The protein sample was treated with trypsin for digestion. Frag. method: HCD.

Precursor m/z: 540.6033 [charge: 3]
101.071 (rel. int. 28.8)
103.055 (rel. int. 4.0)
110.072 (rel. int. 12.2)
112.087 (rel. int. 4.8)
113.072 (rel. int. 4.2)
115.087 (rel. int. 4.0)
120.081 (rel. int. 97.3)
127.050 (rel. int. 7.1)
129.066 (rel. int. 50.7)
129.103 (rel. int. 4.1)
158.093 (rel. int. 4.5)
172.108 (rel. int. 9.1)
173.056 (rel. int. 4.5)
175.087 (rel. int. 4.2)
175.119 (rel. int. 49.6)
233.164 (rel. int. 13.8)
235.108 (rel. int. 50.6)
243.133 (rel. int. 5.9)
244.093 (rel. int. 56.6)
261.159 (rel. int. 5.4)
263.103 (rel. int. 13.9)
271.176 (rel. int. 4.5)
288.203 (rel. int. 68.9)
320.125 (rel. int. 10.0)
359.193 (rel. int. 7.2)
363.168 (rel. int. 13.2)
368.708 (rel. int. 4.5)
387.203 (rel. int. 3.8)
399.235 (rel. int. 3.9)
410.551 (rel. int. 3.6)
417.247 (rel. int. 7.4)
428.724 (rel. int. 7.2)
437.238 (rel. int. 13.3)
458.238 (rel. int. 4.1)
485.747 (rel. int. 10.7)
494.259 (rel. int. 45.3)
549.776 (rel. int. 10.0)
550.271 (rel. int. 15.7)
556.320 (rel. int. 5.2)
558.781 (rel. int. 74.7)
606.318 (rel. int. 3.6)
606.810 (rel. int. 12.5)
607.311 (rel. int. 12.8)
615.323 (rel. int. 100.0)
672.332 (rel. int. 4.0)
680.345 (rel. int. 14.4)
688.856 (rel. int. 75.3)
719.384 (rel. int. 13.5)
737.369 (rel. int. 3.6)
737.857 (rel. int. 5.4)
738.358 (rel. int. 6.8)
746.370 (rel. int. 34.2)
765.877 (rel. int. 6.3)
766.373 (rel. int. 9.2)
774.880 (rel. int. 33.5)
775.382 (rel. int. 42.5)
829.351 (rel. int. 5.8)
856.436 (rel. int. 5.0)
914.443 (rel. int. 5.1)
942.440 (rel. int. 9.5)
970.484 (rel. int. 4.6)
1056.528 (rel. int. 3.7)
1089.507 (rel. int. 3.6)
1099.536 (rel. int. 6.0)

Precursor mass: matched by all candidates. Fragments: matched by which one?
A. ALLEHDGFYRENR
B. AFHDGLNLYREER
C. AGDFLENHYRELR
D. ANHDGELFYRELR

Result: C, AGDFLENHYRELR. b and y ions with a match: 3 for A, 2 for B, 13 for C and 5 for D.

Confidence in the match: secure
Annotated peaks: 101.071 [a2]; 110.072 [Imm-H]; 112.087 [Imm-R-17]; 120.081 [Imm-F]; 129.066 [b2]; 158.093 [y1-17]; 173.056 [int GD]; 175.119 [y1]; 233.164 [int FL-28]; 235.108 [int DF-28]; 243.133 [int LE]; 244.093 [b3]; 261.159 [int FL]; 263.103 [int DF]; 271.176 [y2-17]; 288.203 [y2]; 320.125 [int GDF]; 368.708 [y5^2]; 399.235 [y3-18]; 417.247 [y3]; 428.724 [y6-17^2]; 437.238 [y6^2]; 485.747 [y7-17^2]; 494.259 [y7^2]; 549.776 [y8-18^2]; 550.271 [y8-17^2]; 556.320 [y4-17]; 558.781 [y8^2]; 606.318 [y9-18^2]; 606.810 [y9-17^2]; 607.311 [y9-17^2 M+1]; 615.323 [y9^2]; 680.345 [y10-17^2]; 688.856 [y10^2]; 719.384 [y5-17]; 737.369 [y11-18^2]; 737.857 [y11-17^2]; 738.358 [y11-17^2 M+1]; 746.370 [y11^2]; 765.877 [y12-18^2]; 766.373 [y12-17^2]; 774.880 [y12^2]; 775.382 [y12^2 M+1]; 856.436 [y6-17]; 970.484 [y7-17]; 1099.536 [y8-17]